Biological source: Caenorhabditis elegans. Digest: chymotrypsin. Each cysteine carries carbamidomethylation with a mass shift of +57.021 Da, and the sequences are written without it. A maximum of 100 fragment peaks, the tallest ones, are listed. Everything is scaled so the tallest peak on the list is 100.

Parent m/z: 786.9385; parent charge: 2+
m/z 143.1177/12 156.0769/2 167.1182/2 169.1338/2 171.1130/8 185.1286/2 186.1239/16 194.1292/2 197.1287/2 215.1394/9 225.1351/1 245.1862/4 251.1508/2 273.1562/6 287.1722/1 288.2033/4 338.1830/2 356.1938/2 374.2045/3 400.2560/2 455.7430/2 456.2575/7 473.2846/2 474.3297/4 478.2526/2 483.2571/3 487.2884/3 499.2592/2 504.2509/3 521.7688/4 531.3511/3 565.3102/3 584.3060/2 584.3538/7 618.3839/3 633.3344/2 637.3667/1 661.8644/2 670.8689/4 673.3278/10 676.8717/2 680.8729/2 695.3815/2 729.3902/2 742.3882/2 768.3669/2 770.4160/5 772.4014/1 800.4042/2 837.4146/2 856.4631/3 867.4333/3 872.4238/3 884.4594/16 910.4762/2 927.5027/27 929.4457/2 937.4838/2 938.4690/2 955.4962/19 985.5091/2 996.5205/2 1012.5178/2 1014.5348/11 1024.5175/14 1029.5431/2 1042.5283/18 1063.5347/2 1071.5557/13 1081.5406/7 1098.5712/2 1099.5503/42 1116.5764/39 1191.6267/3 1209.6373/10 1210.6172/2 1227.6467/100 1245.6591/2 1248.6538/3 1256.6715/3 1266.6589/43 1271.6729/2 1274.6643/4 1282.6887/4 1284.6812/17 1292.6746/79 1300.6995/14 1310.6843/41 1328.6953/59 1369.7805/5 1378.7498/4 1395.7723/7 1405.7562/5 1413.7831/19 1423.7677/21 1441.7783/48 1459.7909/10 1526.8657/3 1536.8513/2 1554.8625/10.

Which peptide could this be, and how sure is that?
AVERKEGNASGKTLL
Estimated confidence: 99%

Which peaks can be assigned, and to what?
m/z 245.1862: y2+
m/z 474.3297: y4+
m/z 531.3511: y5+
m/z 618.3839: y6+
m/z 637.3667: y12++
m/z 171.1130: b2+
m/z 456.2575: b4+
m/z 584.3538: b5+
m/z 770.4160: b7+
m/z 884.4594: b8+
m/z 955.4962: b9+
m/z 478.2526: b9++
m/z 1042.5283: b10+
m/z 521.7688: b10++
m/z 1099.5503: b11+
m/z 1227.6467: b12+
m/z 1328.6953: b13+
m/z 1441.7783: b14+
m/z 695.3815: b6-H2O+
m/z 867.4333: b8-NH3+
m/z 937.4838: b9-H2O+
m/z 938.4690: b9-NH3+
m/z 1024.5175: b10-H2O+
m/z 1081.5406: b11-H2O+
m/z 1209.6373: b12-H2O+
m/z 1210.6172: b12-NH3+
m/z 1310.6843: b13-H2O+
m/z 1423.7677: b14-H2O+
m/z 143.1177: a2+
m/z 856.4631: a8+
m/z 927.5027: a9+
m/z 1014.5348: a10+
m/z 1071.5557: a11+
m/z 1300.6995: a13+
m/z 1413.7831: a14+
m/z 186.1239: internal GK
m/z 197.1287: internal TL-H2O
m/z 215.1394: internal TL
m/z 273.1562: internal SGK
m/z 287.1722: internal GKT
m/z 374.2045: internal SGKT
m/z 400.2560: internal GKTL

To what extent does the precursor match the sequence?
The expected m/z is 786.9388, making the error -0.4 ppm.

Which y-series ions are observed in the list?
y2, y4, y5, y6 and y12.